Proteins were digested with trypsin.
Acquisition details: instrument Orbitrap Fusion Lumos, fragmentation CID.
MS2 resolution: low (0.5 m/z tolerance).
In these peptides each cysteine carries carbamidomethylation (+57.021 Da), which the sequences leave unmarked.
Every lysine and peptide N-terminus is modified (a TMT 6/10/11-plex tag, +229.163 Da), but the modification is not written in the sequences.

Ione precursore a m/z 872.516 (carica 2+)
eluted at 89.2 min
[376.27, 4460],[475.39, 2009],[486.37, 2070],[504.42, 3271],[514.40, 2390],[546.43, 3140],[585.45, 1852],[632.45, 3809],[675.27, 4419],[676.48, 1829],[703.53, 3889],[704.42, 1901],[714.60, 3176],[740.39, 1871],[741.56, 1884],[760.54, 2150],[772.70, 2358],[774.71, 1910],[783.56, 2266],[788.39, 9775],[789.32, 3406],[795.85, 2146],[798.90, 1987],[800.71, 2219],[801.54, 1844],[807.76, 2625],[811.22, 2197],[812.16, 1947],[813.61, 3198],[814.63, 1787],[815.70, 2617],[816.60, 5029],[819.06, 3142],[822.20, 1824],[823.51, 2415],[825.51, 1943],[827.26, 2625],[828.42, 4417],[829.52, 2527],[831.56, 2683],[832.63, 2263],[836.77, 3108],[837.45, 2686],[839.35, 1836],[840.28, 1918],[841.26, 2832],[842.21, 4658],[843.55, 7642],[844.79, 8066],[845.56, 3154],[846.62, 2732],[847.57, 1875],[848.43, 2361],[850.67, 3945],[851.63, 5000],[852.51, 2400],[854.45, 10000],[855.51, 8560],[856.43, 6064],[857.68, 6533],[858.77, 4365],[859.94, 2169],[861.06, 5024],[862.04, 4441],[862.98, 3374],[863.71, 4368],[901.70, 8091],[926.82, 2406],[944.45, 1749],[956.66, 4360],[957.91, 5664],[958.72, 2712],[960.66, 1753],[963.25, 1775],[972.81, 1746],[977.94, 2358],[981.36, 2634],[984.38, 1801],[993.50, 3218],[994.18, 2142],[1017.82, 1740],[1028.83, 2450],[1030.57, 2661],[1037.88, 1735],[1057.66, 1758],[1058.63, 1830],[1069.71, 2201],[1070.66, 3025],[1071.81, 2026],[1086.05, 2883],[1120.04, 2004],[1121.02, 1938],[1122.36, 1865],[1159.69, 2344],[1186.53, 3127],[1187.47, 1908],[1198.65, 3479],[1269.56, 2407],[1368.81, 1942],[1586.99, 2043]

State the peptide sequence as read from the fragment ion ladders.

The precursor, m/z 872.516 with charge state 2+, has neutral mass 1743.017 Da.

Reading from the C-terminal end, the y series starts at water plus a proton (19.018):
y1 376.27: +357.25 = K(+229.16)
y2 475.39: +99.12 = V
y3 546.43: +71.04 = A
y4 675.27: +128.84 = E
y5 788.39: +113.12 = L/I
y6 901.70: +113.31 = L/I
y7 1030.57: +128.87 = E
y8 1159.69: +129.12 = E
Taking the last y ion from MH+ leaves 584.33 = residues left unassigned

b series from the N-terminal end, starting value H+ (1.007):
b 514.40: +513.39 = a gap (could be F + H, or H + M(+15.99), or Q + R, after taking off the terminal +229.16, in either order)
b 585.45: +71.05 = A
b 843.55: +258.10 = maybe E + E
b 956.66: +113.11 = L/I
b 1069.71: +113.05 = L/I
b 1198.65: +128.94 = E
b 1269.56: +70.91 = A
b 1368.81: +99.25 = V
From the last b ion to the whole peptide (MH+ - H2O): 357.20 = K(+229.16)

These singly charged ions give only part of the sequence: {513.39}AEELLEAVK. L = Leu or Ile.

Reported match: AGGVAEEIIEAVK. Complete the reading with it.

513.39 Da is (+229.16)-AGGV, whose residues add up to 513.311.
The peptide's calculated mass is 1743.018 Da.

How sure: 99%
Fragment matches:
y1: 376.27
y2: 475.39
a4: 486.37
b4: 514.40
y3: 546.43
b5: 585.45
y4: 675.27
y5: 788.39
y5 M+1: 789.32
b7-H2O: 825.51
b7: 843.55
p-H2O 2+: 863.71
y6: 901.70
b8: 956.66
y7: 1030.57
b9: 1069.71
y8: 1159.69
b10: 1198.65
b11: 1269.56
b12: 1368.81